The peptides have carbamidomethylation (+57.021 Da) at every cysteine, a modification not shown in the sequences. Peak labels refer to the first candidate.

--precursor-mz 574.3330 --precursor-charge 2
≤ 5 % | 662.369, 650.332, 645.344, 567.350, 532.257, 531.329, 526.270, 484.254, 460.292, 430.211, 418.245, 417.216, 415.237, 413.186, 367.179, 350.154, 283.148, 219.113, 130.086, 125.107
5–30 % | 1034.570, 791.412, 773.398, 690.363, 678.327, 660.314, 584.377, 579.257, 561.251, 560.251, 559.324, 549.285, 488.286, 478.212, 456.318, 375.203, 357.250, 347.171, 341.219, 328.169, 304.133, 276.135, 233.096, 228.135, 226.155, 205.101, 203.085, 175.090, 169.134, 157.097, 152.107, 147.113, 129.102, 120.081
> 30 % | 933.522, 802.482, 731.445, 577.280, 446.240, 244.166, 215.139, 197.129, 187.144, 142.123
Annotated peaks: y2 244.166 | a2 187.144 | b2 215.139 | internal AFQV 446.240 | y7 802.482 | y8 933.522 | y6 731.445 | b2-H2O 197.129 | internal FQV 375.203 | internal AFQ 347.171 | internal FQ 276.135 | y9 1034.570 | y3 357.250 | internal TM-CO 205.101 | internal MAFQ 478.212 | b3-H2O 328.169 | y1 147.113 | y2-H2O 226.155 | internal TM 233.096 | y5 584.377 | y1-H2O 129.102 | internal MA-CO 175.090 | y4 456.318 | internal TMA 304.133 | internal QV 228.135 | immonium F 120.081 | internal FQVI 488.286 | internal MA 203.085 | internal QVI 341.219 | b7 791.412 | b7-H2O 773.398 | internal MAF 350.154 | y1-NH3 130.086 | y5-NH3 567.350 | internal AF 219.113 | b4 417.216
Peptide: ITMAFQVIPK (prob. 0.99)
PTMs: none | Chemical formula: C54H90N12O13S | Theoretical neutral mass: 1146.6471 Da | Bonds covered: 9 of 9 | Protein: Thiamine-binding protein (GQ588_06455, A0A857DHP1) | Protein positions: 4-13 | Taxon: Dehalobacter restrictus

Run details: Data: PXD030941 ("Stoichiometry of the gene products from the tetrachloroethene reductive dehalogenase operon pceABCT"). The sample analysed here came from Dehalobacter restrictus. The protease used was trypsin. Setup: Orbitrap Exploris 480, HCD.